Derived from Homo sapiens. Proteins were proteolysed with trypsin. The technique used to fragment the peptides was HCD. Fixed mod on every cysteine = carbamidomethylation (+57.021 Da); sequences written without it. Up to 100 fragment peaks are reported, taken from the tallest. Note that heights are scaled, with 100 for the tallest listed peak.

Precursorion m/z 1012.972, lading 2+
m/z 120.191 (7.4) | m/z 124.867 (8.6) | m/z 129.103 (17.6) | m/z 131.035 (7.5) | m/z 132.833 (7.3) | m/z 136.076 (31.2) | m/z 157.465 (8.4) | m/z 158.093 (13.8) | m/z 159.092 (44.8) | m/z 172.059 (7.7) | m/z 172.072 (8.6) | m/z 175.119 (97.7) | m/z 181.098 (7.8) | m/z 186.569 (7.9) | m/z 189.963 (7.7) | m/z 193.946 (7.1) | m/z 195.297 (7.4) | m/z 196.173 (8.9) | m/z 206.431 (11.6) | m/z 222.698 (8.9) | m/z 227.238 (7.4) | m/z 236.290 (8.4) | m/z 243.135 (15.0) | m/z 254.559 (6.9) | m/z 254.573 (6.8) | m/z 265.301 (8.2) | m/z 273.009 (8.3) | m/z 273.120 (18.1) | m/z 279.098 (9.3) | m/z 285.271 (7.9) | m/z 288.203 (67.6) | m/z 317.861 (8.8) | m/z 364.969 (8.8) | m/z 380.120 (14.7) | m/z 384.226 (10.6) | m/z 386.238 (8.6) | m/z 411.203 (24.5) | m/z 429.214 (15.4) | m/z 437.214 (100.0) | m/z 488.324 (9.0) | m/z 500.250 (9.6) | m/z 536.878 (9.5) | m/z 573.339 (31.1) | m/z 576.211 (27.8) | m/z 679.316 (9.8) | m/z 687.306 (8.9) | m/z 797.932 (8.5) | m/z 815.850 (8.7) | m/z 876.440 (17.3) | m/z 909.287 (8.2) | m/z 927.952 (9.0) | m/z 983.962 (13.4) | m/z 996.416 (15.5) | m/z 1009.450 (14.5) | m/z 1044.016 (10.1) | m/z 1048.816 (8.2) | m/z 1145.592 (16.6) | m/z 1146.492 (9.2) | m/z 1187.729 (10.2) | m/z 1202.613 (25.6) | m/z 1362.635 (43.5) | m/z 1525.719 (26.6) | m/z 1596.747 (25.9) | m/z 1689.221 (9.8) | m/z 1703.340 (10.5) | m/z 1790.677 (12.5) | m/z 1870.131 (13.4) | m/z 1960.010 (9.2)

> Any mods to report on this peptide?
No, there is none to report.

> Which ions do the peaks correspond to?
175.119 y1; 288.203 y2; 159.092 imm(W); 1362.635 y12; 136.076 imm(Y); 573.339 y5; 1525.719 y13; 1596.747 y14; 1202.613 y11; 411.203 b3-H2O; 1145.592 y10; 429.214 b3; 243.135 b2; 158.093 y1-NH3; 500.250 b4

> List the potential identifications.
ELWAYCGSEQLDVADLR
Match confidence: 0.99

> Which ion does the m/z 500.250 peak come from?
The ion b4 accounts for m/z 500.250: the first 4 residues (ELWA), charge 1+.